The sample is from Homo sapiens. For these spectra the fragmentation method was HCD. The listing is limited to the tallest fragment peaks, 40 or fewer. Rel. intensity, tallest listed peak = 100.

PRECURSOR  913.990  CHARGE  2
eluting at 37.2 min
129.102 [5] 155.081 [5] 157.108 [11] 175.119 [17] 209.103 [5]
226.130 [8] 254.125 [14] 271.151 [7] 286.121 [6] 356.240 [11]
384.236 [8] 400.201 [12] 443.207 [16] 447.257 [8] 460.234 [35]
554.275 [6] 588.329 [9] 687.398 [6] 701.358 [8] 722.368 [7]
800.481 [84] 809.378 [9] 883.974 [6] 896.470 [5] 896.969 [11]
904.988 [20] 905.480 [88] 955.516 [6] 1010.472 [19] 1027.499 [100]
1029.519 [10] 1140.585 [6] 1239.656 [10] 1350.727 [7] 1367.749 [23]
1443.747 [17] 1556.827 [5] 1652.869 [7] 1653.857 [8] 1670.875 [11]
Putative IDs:
- RNIPMSVNDIVKPGMR (prob. 0.99)
Elemental formula: C77H135N25O22S2; Calculated monoisotopic mass: 1825.9655 Da; Cleavages seen: 8 of 15; From protein: DnaJ homolog subfamily B member 4 (DNAJB4, Q9UDY4); Position in protein: 275-290; Precursor neutral mass: 1825.965 Da
Peak annotations: 175.119 (y1+), 460.234 (y4+), 588.329 (y5+), 687.398 (y6+), 800.481 (y7+), 1443.747 (y13+), 1556.827 (y14+), 1670.875 (y15+), 271.151 (b2+), 384.236 (b3+), 1027.499 (b9+), 1140.585 (b10+), 1239.656 (b11+), 1367.749 (b12+), 1652.869 (b15+), 157.108 (y1-H2O+), 443.207 (y4-NH3+), 1653.857 (y15-NH3+), 254.125 (b2-NH3+), 1010.472 (b9-NH3+), 1350.727 (b12-NH3+), 356.240 (a3+), 904.988 (precursor-H2O++), 905.480 (precursor-NH3++), 155.081 (internal PG), 286.121 (internal PGM)